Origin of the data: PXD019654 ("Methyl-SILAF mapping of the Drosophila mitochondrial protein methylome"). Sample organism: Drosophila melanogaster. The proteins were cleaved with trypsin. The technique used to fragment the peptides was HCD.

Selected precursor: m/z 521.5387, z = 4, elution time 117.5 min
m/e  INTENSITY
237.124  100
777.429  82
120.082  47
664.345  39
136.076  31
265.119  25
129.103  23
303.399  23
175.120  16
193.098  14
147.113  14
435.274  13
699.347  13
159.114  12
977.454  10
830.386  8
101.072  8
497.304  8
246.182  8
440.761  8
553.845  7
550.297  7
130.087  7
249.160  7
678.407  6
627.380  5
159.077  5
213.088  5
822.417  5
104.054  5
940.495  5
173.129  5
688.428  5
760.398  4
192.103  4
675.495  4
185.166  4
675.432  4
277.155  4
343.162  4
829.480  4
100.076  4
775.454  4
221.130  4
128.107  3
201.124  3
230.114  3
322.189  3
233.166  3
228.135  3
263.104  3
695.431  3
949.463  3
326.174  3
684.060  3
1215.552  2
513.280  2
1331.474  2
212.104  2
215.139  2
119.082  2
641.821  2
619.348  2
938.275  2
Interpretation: DALRQDMFLLGQPGPLRR
Probability correct: 0.90
Bonds covered: 7 of 17
Species: Drosophila melanogaster
Measured neutral mass: 2082.126 Da
Order taken from the database: D1-D6, G11-Q12, P13-R17
What each peak is: 175.12 y1 +R, 695.43 y6, 440.76 y8^2+ +GQ, 497.30 y9^2+ +L, 553.85 y10^2+ +L, 627.38 y11^2+ +F, 699.35 b6, 830.39 b7 +M, 977.45 b8 +F, 678.41 y6-NH3, 159.08 a2, 949.46 a8, 513.28 internal-LRQD, 101.07 immonium Q, 104.05 immonium M, 120.08 immonium F